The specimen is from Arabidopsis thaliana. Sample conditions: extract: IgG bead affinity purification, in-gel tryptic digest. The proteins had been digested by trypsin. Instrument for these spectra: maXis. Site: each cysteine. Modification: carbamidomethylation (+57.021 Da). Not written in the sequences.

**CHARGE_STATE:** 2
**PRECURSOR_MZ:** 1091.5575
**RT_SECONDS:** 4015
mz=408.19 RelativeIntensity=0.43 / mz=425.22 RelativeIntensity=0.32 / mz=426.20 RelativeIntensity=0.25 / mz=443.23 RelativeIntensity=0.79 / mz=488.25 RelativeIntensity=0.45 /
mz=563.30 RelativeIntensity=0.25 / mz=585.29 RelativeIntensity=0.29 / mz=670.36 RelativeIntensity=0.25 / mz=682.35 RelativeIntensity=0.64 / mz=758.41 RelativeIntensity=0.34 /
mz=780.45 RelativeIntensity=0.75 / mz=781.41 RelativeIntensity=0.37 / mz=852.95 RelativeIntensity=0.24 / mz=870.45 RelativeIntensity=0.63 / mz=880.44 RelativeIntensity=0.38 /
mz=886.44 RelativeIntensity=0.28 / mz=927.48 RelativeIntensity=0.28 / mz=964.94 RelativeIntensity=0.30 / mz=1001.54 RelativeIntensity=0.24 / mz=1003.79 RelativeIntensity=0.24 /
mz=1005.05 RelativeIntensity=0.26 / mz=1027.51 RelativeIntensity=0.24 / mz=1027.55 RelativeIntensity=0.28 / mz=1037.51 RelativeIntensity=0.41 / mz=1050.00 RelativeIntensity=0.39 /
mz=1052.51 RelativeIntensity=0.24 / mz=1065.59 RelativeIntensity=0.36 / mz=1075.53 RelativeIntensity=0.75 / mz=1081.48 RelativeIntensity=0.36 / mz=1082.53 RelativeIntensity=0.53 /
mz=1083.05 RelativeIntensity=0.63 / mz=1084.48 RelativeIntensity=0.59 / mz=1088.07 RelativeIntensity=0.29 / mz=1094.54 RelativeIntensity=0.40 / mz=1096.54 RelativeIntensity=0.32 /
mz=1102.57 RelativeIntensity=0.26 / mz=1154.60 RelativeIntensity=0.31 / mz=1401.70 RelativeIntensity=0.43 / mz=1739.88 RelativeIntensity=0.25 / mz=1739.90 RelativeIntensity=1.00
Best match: GGNLTPAAVFVQFPSLSAYDK
Estimated probability: 90%
Calculated monoisotopic mass: 2181.1106 Da; Error: -4.7 ppm; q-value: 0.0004; Neutral mass: 2181.100 Da; Order not shown by the fragments: G1-T5, P6-A8, F10-V11, P14-K21
Peak assignments:
b5-H2O	425.22
b5-NH3	426.20
b5	443.23
b8	682.35
b9	781.41
y16^2	870.45
y8	880.44
y9	1027.51
b11	1027.55
parent-NH3^2	1083.05
y12	1401.70
y16	1739.90